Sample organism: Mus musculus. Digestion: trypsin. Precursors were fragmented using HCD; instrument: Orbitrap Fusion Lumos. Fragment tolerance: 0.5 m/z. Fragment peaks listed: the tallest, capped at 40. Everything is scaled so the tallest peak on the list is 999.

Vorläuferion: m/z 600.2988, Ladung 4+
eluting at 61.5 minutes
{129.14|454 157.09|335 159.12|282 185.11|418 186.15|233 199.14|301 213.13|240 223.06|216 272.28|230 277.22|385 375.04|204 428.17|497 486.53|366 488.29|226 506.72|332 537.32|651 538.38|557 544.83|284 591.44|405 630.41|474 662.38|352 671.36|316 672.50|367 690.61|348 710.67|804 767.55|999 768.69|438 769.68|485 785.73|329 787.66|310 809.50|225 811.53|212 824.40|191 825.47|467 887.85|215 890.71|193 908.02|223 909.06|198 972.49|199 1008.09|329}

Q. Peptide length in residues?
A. Residue count: 21.

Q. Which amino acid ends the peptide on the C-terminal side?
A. R = arginine.

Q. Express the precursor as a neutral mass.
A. (m/z − 1.00728) × 4 = 2397.166 Da.

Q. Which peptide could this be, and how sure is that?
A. {"VGINAEGLGRDHWNEMLAYPR": 0.99}

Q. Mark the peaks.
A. y18+++ at 710.67 | a2 at 129.14 | y17+++ at 672.50 | b2 at 157.09 | y17++ at 1008.09 | imm. W at 159.12 | y2 at 272.28 | y4-H2O at 488.29 | y15++ at 908.02 | b9 at 811.53 | y16++ at 972.49 | b16++ at 890.71

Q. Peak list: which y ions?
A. y2, y15, y16, y17 and y18.